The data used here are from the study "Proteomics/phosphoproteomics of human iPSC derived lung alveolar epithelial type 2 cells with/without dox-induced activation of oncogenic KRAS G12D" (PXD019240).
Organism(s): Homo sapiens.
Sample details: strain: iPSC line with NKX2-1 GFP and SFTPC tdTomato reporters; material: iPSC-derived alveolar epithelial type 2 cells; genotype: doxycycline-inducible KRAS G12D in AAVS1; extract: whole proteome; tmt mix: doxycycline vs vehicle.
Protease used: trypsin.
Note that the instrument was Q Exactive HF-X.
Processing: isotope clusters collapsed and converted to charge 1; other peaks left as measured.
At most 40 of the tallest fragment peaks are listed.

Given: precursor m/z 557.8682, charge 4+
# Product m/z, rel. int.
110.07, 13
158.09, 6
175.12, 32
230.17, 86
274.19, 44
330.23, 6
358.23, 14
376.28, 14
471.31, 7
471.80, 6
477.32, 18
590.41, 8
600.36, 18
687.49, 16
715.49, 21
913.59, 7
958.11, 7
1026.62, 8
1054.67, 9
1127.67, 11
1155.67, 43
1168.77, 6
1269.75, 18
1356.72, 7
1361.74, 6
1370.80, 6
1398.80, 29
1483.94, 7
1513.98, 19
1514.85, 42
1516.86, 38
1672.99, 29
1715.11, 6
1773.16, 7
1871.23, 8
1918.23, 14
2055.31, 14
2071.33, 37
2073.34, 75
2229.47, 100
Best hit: (tmt)-QK(tmt)PELLNK(tmt)ITK(tmt) (99%)
Formula: C91[13C]16H186N20[15N]4O25 | Theoretical neutral mass: 2227.4439 Da | Precursor error: -0.1 ppm | Share of listed intensity explained: 25% | Backbone bonds with an ion: 6 of 10 | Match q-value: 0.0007 | From protein: FACT complex subunit SPT16 (SUPT16H, Q9Y5B9) | Protein positions: 336-346 | Precursor neutral mass: 2227.444 Da | Order taken from the database: P3-L5, L6-K8
Assignments: cleaved tag at 230.17; a1 at 330.23; b1 at 358.23; y1 at 376.28; y2 at 477.32; y3 at 590.41; a2 at 687.49; b2 at 715.49; b5 at 1054.67; y9 at 1513.98; y10 at 1871.23